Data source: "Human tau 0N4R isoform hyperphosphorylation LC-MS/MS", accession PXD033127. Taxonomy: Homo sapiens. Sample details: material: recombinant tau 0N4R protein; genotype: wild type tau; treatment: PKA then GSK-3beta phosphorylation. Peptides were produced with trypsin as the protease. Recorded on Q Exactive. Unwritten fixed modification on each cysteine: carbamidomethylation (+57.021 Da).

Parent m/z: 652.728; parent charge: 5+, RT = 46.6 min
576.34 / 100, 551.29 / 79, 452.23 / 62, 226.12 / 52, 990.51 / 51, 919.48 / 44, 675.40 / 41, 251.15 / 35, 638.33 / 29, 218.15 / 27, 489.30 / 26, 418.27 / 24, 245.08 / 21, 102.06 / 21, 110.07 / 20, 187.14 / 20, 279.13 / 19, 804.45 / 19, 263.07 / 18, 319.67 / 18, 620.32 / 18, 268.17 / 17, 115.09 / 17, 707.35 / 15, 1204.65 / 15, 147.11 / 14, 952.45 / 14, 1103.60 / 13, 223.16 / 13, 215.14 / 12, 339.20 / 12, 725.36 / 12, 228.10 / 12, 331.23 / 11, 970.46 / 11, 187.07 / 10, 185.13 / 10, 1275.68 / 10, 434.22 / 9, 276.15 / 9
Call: HLSNVSSTGSIDM(ox)VDSPQLATLADEVSASLAK - 0.98
Elemental formula: C136H227N37O53S; Monoisotopic mass: 3258.5926 Da; Bond coverage: 19 of 31; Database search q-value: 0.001; Protein match: Microtubule-associated protein tau (MAPT, P10636); Position in protein: 724-755; Taxon: Homo sapiens
Fragment matches:
m/z 147.11: y1
m/z 218.15: y2
m/z 331.23: y3
m/z 418.27: y4
m/z 489.30: y5
m/z 576.34: y6
m/z 675.40: y7
m/z 804.45: y8
m/z 919.48: y9
m/z 990.51: y10
m/z 1103.60: y11
m/z 1204.65: y12
m/z 1275.68: y13
m/z 251.15: b2
m/z 452.23: b4
m/z 551.29: b5
m/z 276.15: b5^2
m/z 638.33: b6
m/z 319.67: b6^2
m/z 725.36: b7
m/z 970.46: b10
m/z 434.22: b4-H2O
m/z 620.32: b6-H2O
m/z 707.35: b7-H2O
m/z 952.45: b10-H2O
m/z 223.16: a2
m/z 185.13: internal-LA
m/z 187.07: internal-AD
m/z 187.14: internal-TL-CO
m/z 215.14: internal-TL
m/z 226.12: internal-PQ
m/z 245.08: internal-DE
m/z 263.07: internal-DM(ox)
m/z 339.20: internal-PQL
m/z 102.06: imm. E
m/z 110.07: imm. H